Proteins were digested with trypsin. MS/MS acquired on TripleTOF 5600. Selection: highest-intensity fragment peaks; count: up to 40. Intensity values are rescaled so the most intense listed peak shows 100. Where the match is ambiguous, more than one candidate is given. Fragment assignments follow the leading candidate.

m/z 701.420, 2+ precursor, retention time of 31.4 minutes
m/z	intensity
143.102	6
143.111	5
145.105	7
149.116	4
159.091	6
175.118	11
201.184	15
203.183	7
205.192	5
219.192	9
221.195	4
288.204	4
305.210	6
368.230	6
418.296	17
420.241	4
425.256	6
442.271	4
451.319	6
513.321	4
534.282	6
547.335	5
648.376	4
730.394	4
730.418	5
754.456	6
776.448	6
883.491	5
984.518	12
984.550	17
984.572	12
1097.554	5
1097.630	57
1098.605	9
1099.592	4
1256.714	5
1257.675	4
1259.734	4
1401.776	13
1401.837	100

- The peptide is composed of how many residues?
  It has 10 residues.

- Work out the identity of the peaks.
  y(1) +R (175.118) | y(2) +L (288.204) | y(4) +GP (442.271) | y(5) +A (513.321) | y(7) +QL (754.456) | y(8) +E (883.491) | y(9) +T (984.550) | b(1) +[iTRAQ8plex]-L (418.296) | b(3) +TE (648.376) | b(4) +Q (776.448) | y(3)-NH3 (368.230) | y(4)-NH3 (425.256) | b(8)-NH3 (1097.630) | precursor (1401.837) | tag ion (305.210)

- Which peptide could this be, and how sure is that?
  [iTRAQ8plex]-LTEQLAGPLR
P(correct): 99%

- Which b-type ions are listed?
  b1, b3 and b4.

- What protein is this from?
  Mtr4 exosome RNA helicase (MTREX, A0ABI7Z826), residues 924 to 933.

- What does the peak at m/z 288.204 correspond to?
  Identity of m/z 288.204: y(2) - the last 2 residues (LR), charge 1+.

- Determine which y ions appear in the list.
  y1, y2, y4, y5, y7, y8 and y9.